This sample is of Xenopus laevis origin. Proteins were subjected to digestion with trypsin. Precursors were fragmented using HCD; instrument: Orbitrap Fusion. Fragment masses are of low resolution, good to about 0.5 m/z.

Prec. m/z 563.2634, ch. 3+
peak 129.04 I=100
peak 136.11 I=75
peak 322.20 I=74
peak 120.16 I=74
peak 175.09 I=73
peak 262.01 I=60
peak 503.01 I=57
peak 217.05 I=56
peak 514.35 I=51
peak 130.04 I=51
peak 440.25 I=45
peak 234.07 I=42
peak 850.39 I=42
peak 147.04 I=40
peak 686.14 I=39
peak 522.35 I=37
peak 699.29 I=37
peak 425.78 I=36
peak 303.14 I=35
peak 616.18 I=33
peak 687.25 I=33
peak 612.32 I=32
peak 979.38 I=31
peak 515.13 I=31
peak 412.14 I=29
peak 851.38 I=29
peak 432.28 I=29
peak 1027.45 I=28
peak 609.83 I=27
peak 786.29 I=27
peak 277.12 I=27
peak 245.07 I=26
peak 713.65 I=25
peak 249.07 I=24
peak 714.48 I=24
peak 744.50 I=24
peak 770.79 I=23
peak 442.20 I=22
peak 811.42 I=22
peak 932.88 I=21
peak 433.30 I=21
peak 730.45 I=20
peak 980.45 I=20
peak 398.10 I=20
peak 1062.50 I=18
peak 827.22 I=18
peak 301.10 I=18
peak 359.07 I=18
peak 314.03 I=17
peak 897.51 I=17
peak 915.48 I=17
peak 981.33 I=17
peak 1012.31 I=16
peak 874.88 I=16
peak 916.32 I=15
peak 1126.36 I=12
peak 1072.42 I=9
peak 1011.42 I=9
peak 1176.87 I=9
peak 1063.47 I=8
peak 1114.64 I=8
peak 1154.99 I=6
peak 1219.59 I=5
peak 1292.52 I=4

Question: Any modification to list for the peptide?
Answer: Yes, modified as follows: oxidation on M9.

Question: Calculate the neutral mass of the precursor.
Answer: 1686.768 Da, where the mass equals 3 times (m/z − 1.00728).

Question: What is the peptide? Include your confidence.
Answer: FNADNFESM(ox)LAEKR (prob. 0.99)

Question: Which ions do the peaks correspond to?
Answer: 175.09 y1 | 303.14 y2 | 432.28 y3 | 503.01 y4 | 616.18 y5 | 850.39 y7 | 425.78 y7++ | 979.38 y8 | 1126.36 y9 | 713.65 y12++ | 770.79 y13++ | 514.35 y13+++ | 262.01 b2 | 1072.42 b9 | 245.07 b2-NH3 | 234.07 a2 | 851.38 y7 iso1 | 980.45 y8 iso1

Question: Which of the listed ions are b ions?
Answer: b2 and b9.

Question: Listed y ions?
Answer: y1, y2, y3, y4, y5, y7, y8, y9, y12 and y13.

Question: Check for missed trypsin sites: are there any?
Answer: 1, C-terminal to K13.